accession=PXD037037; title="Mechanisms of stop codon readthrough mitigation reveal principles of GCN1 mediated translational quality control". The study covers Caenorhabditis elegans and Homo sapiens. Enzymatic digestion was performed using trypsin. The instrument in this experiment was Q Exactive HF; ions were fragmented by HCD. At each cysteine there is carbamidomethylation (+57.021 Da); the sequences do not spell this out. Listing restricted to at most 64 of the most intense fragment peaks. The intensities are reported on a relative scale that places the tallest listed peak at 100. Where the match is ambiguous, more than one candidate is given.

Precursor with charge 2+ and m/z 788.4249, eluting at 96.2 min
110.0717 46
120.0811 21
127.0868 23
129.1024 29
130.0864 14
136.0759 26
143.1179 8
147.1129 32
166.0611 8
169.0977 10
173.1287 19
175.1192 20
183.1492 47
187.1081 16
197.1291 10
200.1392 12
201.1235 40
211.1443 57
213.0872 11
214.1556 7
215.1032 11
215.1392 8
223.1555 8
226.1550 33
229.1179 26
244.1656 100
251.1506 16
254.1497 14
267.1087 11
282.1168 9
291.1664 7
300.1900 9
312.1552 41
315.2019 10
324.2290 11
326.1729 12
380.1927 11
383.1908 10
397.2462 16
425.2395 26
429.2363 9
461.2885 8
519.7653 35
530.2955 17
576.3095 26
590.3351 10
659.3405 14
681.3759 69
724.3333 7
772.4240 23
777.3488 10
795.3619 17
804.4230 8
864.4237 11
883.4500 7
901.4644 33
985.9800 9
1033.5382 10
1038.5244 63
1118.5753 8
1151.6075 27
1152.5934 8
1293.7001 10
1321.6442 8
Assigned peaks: 147.11 is y1+ +K | 244.17 is y2+ +P | 315.20 is y3+ +A | 530.30 is y6+ +GGT | 659.34 is y7+ +E | 772.42 is y8+ +L | 901.46 is y9+ +E | 1038.52 is y10+ +H | 519.77 is y10++ | 1151.61 is y11+ +I | 576.31 is y11++ | 681.38 is y13++ +PI | 215.10 is b2+ +VD | 312.16 is b3+ +P | 425.24 is b4+ +I | 804.42 is b7+ +IHE | 129.10 is y1-H2O+ | 130.09 is y1-NH3+ | 226.16 is y2-H2O+ | 883.45 is y9-H2O+ | 187.11 is a2+ | 397.25 is a4+ | 169.10 is internal AP | 183.15 is internal PI-CO | 211.14 is internal PI | 213.09 is internal DP | 223.16 is internal IH-CO | 251.15 is internal IH | 267.11 is internal HE | 324.23 is internal PII | 326.17 is internal DPI | 380.19 is internal IHE | 461.29 is internal PIIH | 590.34 is internal PIIHE | 110.07 is imm(H)
Sequence: VDPIIHELEGGTAPK
Conf.: 0.99
Also possible: none close
Theoretical neutral mass: 1574.8304 Da | Share of listed intensity explained: 70% | Bond coverage: 11 of 14 | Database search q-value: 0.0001 | Protein: Saposin B-type domain-containing protein (spp-5, Q86FL8) | Position in protein: 79-93 | Species: Caenorhabditis elegans | Observed mass: 1574.835 Da | Residues whose order the peaks leave open: V1-D2, G10-T12